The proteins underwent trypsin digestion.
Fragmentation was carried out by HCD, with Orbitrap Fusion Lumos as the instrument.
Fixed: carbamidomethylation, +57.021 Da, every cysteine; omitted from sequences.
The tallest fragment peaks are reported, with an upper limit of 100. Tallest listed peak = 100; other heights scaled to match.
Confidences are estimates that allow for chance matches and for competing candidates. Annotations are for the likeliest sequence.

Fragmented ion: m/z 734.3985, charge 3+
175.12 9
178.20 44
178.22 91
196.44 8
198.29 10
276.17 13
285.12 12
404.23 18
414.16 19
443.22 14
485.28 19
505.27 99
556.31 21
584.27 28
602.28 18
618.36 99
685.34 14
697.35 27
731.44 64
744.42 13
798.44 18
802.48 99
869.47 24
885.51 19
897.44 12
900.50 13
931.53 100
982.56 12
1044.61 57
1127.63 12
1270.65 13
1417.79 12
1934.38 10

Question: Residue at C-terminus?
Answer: R = arginine.

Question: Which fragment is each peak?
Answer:
175.12	y1 +R
276.17	y2 +T
404.23	y3 +Q
505.27	y4 +T
618.36	y5 +I
731.44	y6 +L
802.48	y7 +A
931.53	y8 +E
1044.61	y9 +L
885.51	y15²⁺
602.28	b7
1270.65	b12
285.12	b4-H2O
414.16	b5-H2O
584.27	b7-H2O
697.35	b8-H2O
897.44	b10-H2O
443.22	internal AEK(gg)
485.28	internal EK(gg)L
556.31	internal LAEK(gg)

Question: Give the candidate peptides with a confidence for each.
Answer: SGGTEGLLAEK(gg)LEALITQTR
Estimated probability: 99%